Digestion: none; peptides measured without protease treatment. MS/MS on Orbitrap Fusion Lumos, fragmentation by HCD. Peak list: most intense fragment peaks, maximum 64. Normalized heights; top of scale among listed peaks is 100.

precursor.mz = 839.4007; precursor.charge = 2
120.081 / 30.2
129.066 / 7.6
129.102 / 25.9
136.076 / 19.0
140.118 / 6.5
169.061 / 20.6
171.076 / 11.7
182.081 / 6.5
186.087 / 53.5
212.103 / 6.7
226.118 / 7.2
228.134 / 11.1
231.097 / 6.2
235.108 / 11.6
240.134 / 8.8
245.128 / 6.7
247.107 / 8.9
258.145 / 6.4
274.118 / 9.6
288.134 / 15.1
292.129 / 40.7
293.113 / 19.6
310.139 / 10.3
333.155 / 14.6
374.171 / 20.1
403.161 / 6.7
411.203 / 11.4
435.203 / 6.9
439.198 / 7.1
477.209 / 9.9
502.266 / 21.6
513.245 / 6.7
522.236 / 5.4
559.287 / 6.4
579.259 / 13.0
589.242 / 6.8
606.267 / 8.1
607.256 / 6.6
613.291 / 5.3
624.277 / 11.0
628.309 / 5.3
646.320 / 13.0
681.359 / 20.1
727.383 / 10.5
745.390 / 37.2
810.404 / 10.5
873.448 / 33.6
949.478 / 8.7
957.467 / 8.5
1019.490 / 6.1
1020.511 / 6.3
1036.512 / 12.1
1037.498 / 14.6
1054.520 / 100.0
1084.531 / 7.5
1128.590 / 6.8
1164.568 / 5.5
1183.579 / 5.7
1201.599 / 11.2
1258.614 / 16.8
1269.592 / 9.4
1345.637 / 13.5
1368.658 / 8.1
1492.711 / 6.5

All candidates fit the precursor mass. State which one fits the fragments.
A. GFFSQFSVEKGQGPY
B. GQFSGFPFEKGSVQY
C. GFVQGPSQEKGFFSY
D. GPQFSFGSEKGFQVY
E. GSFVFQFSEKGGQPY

Candidate B. The b and y ion matches total 2 for A, 16 for B, 1 for C, 4 for D and 2 for E.

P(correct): 99%
Identified fragments:
y9 1054.520
b2 186.087
y2-H2O 292.129
F immonium 120.081
int(PFEK) 502.266
b2-NH3 169.061
y6 681.359
int(PFE) 374.171
y2-NH3 293.113
Y immonium 136.076
y11 1258.614
y9-NH3 1037.498
b3 333.155
y12 1345.637
int(PFEKGS) 646.320
y9-H2O 1036.512
int(FS) 235.108
y10 1201.599
int(VQ) 228.134
b6 624.277
y7 810.404
y2 310.139
b5 477.209
b12 1269.592
int(EK-H2O) 240.134
y8 957.467
b6-H2O 606.267
b13 1368.658
int(FSGF) 439.198
int(FP) 245.128
b4-NH3 403.161
b6-NH3 607.256
y1 182.081
y13 1492.711
int(PFEKG) 559.287
int(EK) 258.145
y10-H2O 1183.579